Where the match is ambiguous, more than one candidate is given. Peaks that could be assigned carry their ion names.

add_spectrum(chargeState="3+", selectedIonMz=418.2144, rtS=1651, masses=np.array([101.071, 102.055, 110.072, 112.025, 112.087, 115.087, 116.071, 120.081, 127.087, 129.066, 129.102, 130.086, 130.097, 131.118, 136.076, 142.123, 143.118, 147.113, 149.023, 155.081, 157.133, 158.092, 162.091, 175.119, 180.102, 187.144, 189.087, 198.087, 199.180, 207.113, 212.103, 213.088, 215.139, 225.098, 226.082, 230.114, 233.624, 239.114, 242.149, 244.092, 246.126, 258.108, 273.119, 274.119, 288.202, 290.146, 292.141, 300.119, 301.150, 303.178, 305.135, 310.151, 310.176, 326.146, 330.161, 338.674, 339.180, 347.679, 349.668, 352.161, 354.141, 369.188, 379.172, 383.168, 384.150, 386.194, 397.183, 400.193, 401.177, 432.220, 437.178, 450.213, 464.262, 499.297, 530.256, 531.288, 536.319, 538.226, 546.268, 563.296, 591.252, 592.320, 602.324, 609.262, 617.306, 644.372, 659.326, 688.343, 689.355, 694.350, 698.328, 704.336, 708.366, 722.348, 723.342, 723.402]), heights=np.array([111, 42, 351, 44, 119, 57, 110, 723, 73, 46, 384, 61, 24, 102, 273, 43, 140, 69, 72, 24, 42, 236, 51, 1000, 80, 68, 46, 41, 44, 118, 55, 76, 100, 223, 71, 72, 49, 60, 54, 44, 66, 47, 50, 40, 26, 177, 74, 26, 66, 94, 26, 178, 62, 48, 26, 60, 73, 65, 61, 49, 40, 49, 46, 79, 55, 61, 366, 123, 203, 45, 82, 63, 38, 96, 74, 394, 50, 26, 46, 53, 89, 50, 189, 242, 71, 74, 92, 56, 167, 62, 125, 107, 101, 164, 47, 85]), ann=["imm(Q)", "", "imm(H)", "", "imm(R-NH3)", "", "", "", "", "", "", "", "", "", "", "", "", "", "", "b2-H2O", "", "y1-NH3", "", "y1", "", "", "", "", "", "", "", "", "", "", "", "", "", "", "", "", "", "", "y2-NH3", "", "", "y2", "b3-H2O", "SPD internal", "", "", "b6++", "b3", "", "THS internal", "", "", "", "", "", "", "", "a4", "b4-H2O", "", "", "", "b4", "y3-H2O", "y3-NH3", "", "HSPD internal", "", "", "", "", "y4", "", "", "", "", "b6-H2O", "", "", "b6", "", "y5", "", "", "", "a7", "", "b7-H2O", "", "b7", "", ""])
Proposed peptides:
  ATHSPDLIQDR: 99%
Error: +0.5 ppm
Explained intensity: 42%
Bonds covered: 6 of 10
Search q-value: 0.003

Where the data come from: Source organism: Synechococcus elongatus PCC 7942 = FACHB-805. Digestion: trypsin. Mass spectrometer: Q Exactive.